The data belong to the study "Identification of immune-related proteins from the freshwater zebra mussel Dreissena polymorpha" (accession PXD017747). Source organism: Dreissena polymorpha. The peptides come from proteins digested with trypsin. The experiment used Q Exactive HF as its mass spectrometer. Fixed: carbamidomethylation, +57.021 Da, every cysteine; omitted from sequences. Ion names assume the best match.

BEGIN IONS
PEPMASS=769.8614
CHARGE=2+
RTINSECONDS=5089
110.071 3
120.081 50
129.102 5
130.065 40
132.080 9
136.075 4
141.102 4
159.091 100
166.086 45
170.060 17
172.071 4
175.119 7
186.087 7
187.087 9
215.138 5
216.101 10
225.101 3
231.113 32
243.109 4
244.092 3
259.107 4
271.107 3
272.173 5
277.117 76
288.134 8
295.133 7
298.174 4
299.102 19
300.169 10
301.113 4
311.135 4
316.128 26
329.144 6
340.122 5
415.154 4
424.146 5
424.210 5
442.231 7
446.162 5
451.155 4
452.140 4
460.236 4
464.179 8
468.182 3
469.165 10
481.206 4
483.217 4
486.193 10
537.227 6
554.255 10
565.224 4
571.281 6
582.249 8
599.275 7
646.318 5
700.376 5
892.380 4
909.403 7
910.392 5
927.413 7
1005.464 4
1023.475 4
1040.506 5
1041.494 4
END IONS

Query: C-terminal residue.
Phenylalanine, symbol F.

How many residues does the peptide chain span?
14 amino acid residues.

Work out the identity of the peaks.
m/z 166.086: y1
m/z 295.133: y2
m/z 481.206: y3
m/z 186.087: b2
m/z 243.109: b3
m/z 486.193: b5
m/z 599.275: b6
m/z 277.117: y2-H2O
m/z 225.101: b3-H2O
m/z 340.122: b4-NH3
m/z 468.182: b5-H2O
m/z 469.165: b5-NH3
m/z 582.249: b6-NH3
m/z 927.413: b10-H2O
m/z 1040.506: b11-H2O
m/z 1041.494: b11-NH3
m/z 571.281: a6
m/z 172.071: int NG
m/z 215.138: int TL
m/z 244.092: int NE
m/z 272.173: int LW-CO
m/z 288.134: int WE-CO
m/z 300.169: int LW
m/z 301.113: int GNE
m/z 316.128: int WE
m/z 415.154: int NGNE
m/z 120.081: immonium F
m/z 159.091: immonium W

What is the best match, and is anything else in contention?
- ANGNEIGSTTLWEF (99%)

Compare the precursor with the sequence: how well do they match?
Using the theoretical m/z of 769.8597, one obtains an error of +2.2 ppm.

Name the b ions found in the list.
b2, b3, b5 and b6.